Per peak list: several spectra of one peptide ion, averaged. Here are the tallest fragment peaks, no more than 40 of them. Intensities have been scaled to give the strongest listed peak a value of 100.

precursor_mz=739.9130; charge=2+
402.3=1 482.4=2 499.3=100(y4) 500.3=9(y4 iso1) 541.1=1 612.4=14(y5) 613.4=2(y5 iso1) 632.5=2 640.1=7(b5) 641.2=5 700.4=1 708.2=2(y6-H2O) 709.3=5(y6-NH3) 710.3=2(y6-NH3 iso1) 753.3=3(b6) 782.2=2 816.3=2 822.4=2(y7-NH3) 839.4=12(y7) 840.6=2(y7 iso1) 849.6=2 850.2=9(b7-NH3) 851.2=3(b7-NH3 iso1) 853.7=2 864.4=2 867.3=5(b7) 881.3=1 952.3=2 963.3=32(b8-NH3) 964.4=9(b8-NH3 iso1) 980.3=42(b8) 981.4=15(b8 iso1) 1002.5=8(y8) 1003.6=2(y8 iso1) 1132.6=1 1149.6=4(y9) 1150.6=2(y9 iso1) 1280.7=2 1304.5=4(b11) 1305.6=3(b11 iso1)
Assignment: VVMFYLNLPNIR
Reliability: 0.99
Molecular formula: C70H111N17O16S | Theoretical neutral mass: 1477.8115 Da | Intensity explained: 91% | Backbone bonds with an ion: 7 of 11 | From protein: Aspartate--tRNA ligase, cytoplasmic (dps1, O74407) | Residues: 555-566

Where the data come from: Origin (species): Schizosaccharomyces pombe. The method of fragmentation was CID. Fragment m/z values are accurate only to about 0.5.